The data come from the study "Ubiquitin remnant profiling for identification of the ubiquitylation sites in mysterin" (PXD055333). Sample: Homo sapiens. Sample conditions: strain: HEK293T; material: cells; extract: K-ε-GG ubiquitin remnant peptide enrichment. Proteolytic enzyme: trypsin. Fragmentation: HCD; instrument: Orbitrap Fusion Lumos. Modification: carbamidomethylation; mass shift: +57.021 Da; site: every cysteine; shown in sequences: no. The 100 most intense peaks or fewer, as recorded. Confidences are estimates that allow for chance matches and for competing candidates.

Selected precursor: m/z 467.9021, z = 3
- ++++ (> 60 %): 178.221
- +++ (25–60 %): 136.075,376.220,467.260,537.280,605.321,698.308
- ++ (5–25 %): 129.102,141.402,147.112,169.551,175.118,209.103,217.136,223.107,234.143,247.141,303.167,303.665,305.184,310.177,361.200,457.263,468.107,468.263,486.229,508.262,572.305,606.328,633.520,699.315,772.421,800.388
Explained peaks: 175.118 = y1 +R; 361.200 = y2 +W; 508.262 = y3 +F; 605.321 = y4 +P; 303.167 = y4(2+); 486.229 = b3 +K[GG]QD; 698.308 = b5 +PD; 606.328 = y4 13C; 699.315 = b5 13C
Sequence: K[GG]QDPDVPFWR 0.99
Mods: a diglycine remnant of ubiquitin on K1 | Formula: C64H92N18O18 | Calculated monoisotopic mass: 1400.6837 Da | Precursor error: +0.6 ppm | Backbone bonds with an ion: 6 of 9 | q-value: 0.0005 | Organism: Homo sapiens | Measured neutral mass: 1400.684 Da | Residues whose order the peaks leave open: K1-D3, P4-D5